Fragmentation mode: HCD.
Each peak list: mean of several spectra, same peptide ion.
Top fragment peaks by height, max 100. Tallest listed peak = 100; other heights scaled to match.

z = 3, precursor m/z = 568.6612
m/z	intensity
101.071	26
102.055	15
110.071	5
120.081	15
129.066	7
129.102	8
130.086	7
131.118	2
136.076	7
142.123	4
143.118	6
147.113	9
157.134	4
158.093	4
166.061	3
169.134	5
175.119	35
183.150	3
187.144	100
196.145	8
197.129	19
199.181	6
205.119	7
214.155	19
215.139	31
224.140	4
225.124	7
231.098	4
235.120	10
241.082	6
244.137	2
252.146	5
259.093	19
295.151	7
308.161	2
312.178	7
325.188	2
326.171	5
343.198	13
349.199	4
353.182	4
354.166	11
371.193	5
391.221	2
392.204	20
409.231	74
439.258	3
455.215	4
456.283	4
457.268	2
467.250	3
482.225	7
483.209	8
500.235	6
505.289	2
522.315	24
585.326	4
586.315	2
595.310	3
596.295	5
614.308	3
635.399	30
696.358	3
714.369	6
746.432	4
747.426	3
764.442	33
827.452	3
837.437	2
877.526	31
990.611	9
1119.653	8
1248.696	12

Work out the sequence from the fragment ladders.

The precursor's neutral mass is 1702.962 Da, given m/z 568.6612 and charge 3+.

y ladder as read from the C-terminus, with water plus a proton (19.018) as the base:
y1 175.119: +156.101 = R
y2 312.178: +137.059 = H
y3 409.231: +97.053 = P
y4 522.315: +113.084 = L/I
y5 635.399: +113.084 = L/I
y6 764.442: +129.043 = E
y7 877.526: +113.084 = L/I
y8 990.611: +113.085 = L/I
y9 1119.653: +129.042 = E
y10 1248.696: +129.043 = E
The last y ion falls 455.27 short of MH+, which corresponds to a gap (residues unknown)

The b-ion series, read from the N-terminus, with a start of 1.007 (one proton):
b2 215.139: +214.132 = a mass that would fit L/I + T
b3 343.198: +128.059 = Q
b4 456.283: +113.085 = L/I
b5 585.326: +129.043 = E
b6 714.369: +129.043 = E
b7 827.452: +113.083 = L/I

Partial sequence: {214.132}QLEELLELLPHR. I and L are not distinguished.

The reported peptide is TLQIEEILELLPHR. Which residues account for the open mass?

The gap of 214.132 is TL, calculated 214.132.
Peptide mass: 1702.962 Da (calculated).

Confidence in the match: near certain, 99%
Ion assignments: Q immonium 101.071; E immonium 102.055; H immonium 110.071; y1-NH3 158.093; y1 175.119; a2 187.144; b2-H2O 197.129; y3++ 205.119; b2 215.139; int(EE-CO) 231.098; int(PH) 235.120; int(EE-H2O) 241.082; int(EE) 259.093; y2-NH3 295.151; y2 312.178; b3-H2O 325.188; b3-NH3 326.171; b3 343.198; int(QIE-H2O) 353.182; int(QIE) 371.193; y3-H2O 391.221; y3-NH3 392.204; y3 409.231; b4 456.283; int(QIEE) 500.235; y4-NH3 505.289; y4 522.315; b5 585.326; y5 635.399; b6-H2O 696.358; b6 714.369; y6-H2O 746.432; y6-H2O iso1 747.426; y6 764.442; b7 827.452; y7 877.526; y8 990.611; y9 1119.653; y10 1248.696